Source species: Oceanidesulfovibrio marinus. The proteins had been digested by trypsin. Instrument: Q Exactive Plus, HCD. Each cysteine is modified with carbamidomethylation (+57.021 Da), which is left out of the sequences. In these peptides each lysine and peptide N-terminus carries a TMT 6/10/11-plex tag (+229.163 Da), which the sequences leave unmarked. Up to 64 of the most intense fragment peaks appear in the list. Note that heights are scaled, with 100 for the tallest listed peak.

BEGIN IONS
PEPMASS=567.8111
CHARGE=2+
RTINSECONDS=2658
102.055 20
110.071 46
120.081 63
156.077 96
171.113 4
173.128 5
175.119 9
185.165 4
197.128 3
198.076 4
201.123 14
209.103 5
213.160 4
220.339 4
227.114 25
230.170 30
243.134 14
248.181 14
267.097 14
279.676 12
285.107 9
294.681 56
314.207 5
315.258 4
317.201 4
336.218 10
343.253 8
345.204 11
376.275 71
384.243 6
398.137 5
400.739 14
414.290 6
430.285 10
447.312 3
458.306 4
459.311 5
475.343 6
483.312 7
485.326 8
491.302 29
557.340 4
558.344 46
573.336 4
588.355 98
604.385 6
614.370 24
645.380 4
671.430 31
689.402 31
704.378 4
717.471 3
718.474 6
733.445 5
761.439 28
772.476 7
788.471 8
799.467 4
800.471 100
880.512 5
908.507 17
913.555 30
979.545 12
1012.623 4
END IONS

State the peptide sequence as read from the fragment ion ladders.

The precursor m/z of 567.8111 at charge 2+ translates to a neutral mass of 1133.608 Da.

Beginning at a proton (1.007), read the b ions from the N-terminus:
b1 343.253: +342.246 = L/I with the terminal +229.16
b2 414.290: +71.037 = A
b3 485.326: +71.036 = A
b4 614.370: +129.044 = E
b5 761.439: +147.069 = F
b6 908.507: +147.068 = F
b7 979.545: +71.038 = A
Beyond the last b ion, up to the whole peptide (MH+, less water): 137.06 = H

The peptide in the match is LAAEFFAH, at 1133.607 Da by calculation. Note that the steps do not separate L from I.

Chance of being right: 0.99
Marked peaks:
y1	156.077
y2	227.114
b1	343.253
b2	414.290
b3	485.326
b4	614.370
b5	761.439
b6	908.507
b7	979.545
y2-H2O	209.103
a1	315.258
a5	733.445
a6	880.512
E immonium	102.055
H immonium	110.071
F immonium	120.081
tag ion	230.170